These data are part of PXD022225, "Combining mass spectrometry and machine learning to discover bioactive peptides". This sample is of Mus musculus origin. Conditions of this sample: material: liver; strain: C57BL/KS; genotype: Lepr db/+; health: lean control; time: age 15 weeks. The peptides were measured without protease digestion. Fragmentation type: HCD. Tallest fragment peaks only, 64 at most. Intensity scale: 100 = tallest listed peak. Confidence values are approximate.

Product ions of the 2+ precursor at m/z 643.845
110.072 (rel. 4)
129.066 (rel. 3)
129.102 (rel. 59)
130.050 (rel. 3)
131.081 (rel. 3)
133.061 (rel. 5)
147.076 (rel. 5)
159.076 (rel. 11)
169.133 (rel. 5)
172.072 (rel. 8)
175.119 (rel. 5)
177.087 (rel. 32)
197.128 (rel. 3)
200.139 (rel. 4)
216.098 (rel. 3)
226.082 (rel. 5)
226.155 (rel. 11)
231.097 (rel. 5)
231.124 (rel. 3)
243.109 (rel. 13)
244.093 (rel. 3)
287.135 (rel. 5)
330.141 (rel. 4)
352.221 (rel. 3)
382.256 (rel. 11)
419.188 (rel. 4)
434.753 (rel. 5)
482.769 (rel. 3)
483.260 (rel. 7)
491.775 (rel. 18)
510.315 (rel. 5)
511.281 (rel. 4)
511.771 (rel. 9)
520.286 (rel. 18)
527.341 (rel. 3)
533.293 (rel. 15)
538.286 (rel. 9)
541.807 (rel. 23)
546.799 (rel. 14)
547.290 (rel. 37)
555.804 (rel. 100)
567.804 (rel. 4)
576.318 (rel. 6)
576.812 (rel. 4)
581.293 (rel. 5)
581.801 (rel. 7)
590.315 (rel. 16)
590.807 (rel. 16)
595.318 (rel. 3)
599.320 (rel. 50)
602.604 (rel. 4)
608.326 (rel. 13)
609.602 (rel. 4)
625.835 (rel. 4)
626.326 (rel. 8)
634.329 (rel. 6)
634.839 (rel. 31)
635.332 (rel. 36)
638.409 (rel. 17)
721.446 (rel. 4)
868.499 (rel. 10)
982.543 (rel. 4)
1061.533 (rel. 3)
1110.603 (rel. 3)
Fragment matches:
177.087 y2 +SA
419.188 y5 +NGA
1061.533 y10
595.318 y11(2+) +K
226.155 b2 +PK
382.256 b3 +R
510.315 b4 +Q
638.409 b5 +K
868.499 b7 +TE
434.753 b7(2+)
982.543 b8 +N
491.775 b8(2+)
520.286 b9(2+) +G
1110.603 b10 +A
555.804 b10(2+)
599.320 b11(2+) +S
159.076 y2-H2O
287.135 y4-H2O
721.446 b6-H2O
482.769 b8-H2O(2+)
483.260 b8-NH3(2+)
511.281 b9-H2O(2+)
511.771 b9-NH3(2+)
546.799 b10-H2O(2+)
547.290 b10-NH3(2+)
590.315 b11-H2O(2+)
590.807 b11-NH3(2+)
634.839 prec-H2O(2+)
635.332 prec-NH3(2+)
129.066 GA internal
172.072 NG internal
216.098 GAS internal
226.082 EN-H2O internal
231.097 TE internal
243.109 NGA internal
244.093 EN internal
330.141 NGAS internal
Candidates:
1) PKRQKTENGASA, very high, 99%
Chemical formula: C52H91N19O19
Monoisotopic mass: 1285.6739 Da
Share of listed intensity explained: 71%
Backbone bonds with an ion: 10 of 11
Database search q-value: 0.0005
Source protein: Parathymosin (Ptms, Q9D0J8)
Measured neutral mass: 1285.675 Da